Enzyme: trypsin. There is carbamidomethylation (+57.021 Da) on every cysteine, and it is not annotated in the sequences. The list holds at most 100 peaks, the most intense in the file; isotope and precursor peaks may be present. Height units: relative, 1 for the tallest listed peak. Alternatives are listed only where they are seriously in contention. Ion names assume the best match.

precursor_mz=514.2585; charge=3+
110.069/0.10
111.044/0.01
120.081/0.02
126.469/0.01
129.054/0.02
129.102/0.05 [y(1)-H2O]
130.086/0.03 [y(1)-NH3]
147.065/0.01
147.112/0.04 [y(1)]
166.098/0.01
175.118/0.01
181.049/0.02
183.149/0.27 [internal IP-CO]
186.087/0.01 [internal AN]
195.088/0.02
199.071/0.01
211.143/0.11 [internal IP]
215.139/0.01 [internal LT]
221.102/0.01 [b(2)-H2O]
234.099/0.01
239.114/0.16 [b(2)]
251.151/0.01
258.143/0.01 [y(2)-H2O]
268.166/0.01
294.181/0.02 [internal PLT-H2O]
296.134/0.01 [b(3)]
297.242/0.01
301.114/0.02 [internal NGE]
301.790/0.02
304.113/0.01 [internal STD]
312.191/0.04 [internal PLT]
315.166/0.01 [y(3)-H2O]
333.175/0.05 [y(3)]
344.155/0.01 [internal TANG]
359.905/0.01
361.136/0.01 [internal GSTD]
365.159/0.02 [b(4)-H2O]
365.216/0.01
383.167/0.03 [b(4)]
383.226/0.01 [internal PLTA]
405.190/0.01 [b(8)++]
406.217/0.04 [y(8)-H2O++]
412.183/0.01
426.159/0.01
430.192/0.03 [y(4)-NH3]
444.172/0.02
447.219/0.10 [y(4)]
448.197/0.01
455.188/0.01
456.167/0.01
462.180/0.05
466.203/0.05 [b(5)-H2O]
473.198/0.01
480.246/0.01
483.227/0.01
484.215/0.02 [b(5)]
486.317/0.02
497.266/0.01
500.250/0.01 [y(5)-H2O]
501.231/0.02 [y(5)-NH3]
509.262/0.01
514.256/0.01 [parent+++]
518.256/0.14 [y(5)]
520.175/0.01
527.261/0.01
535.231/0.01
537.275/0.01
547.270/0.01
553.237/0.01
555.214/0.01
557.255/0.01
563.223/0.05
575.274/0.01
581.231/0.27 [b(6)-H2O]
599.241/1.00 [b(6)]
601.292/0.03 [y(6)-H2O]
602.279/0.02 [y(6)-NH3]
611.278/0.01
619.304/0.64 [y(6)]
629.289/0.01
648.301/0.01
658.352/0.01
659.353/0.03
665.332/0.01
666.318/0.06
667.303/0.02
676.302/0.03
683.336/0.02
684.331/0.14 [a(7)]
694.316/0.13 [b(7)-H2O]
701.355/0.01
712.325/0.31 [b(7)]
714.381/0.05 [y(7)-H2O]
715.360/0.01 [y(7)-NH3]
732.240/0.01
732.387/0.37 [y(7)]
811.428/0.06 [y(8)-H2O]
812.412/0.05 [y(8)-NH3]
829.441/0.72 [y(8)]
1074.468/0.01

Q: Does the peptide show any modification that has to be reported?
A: The answer is no.

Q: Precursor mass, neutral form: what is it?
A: 1539.754 Da, found by subtracting 1.00728 from the m/z and multiplying the difference by 3.

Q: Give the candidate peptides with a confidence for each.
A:
#1 HTGSTDIPLTANGEK (very high)

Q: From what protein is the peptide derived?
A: Phosphoglycerate mutase family protein (SMACR_06797, A0A8S8ZLH6), residues 22 to 36.

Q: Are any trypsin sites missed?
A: Zero missed sites.

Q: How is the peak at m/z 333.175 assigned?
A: What appears at m/z 333.175 is y(3), namely the last 3 residues (GEK), charge 1+.